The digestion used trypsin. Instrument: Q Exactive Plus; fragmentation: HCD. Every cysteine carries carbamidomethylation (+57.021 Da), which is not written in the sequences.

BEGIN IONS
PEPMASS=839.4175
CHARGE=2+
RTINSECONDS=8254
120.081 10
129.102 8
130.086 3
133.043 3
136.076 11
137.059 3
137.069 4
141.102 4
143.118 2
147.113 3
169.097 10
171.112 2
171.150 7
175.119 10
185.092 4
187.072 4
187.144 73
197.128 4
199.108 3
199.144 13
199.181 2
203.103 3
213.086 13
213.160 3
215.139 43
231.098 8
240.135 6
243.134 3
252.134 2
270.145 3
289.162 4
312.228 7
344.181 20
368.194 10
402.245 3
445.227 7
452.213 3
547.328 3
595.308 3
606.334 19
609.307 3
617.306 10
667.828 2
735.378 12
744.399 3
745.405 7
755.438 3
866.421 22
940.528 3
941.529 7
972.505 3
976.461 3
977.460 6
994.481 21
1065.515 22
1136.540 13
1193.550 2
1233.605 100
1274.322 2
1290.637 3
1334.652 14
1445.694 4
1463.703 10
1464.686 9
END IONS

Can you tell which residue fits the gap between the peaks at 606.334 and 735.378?
Gap of 129.044 observed, consistent with residue mass 129.043 for glutamate (E).

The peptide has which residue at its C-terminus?
Arginine, i.e. R.

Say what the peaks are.
175.119: y1, 289.162: y2, 402.245: y3, 606.334: y5, 735.378: y6, 866.421: y7, 994.481: y8, 1065.515: y9, 1136.540: y10, 1233.605: y11, 617.306: y11(2+), 1334.652: y12, 667.828: y12(2+), 1463.703: y13, 215.139: b2, 344.181: b3, 445.227: b4, 976.461: y8-H2O, 977.460: y8-NH3, 1445.694: y13-H2O, 197.128: b2-H2O, 595.308: b6-H2O, 187.144: a2, 141.102: internal-PA-CO, 169.097: internal-PA, 171.112: internal-TP-CO, 187.072: internal-EG, 199.108: internal-TP, 203.103: internal-ET-CO, 213.086: internal-ET-H2O, 231.098: internal-ET, 240.135: internal-PAA, 243.134: internal-LE, 252.134: internal-TPA-H2O, 270.145: internal-TPA, 368.194: internal-PAAQ, 120.081: Imm-F

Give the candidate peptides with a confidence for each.
TLETPAAQMEGFLNR
Conf.: 0.99
Could also be: none

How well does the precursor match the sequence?
Taking 839.4169 as the calculated m/z, the error equals +0.7 ppm.

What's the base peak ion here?
At m/z 1233.605 the ion is y11, which denotes the last 11 residues (PAAQMEGFLNR), charge 1+.